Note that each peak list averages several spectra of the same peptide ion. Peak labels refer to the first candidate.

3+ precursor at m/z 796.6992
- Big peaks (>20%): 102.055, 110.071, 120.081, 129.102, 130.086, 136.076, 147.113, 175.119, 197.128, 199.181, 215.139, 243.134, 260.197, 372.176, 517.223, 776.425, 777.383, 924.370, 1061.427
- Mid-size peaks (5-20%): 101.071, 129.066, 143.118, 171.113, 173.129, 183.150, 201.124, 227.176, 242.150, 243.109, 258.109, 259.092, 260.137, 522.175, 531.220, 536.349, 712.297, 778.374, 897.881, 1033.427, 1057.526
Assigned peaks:
147.113  y1 +K
260.197  y2 +L
536.349  y4 +YL
1057.526  y9
243.134  b2 +LE
372.176  b3 +E
129.102  y1-H2O
130.086  y1-NH3
215.139  a2
199.181  int. LL-CO
227.176  int. LL
242.150  int. IQ
258.109  int. QE
259.092  int. EE
517.223  int. H[Phospho]LVS
531.220  int. IQEC[Carbamidomethyl]
101.071  imm Q
102.055  imm E
110.071  imm H
120.081  imm F
136.076  imm Y
Top hit: LEEIQEC[Carbamidomethyl]H[Phospho]LVSGDFDYLLK (0.90)
Molecular formula: C103H159N24O37PS
Calculated mass: 2387.0756 Da
Bonds covered: 6 of 18
Species: Escherichia coli

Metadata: Sampled organism(s): Escherichia coli. Fragmentation was carried out by HCD.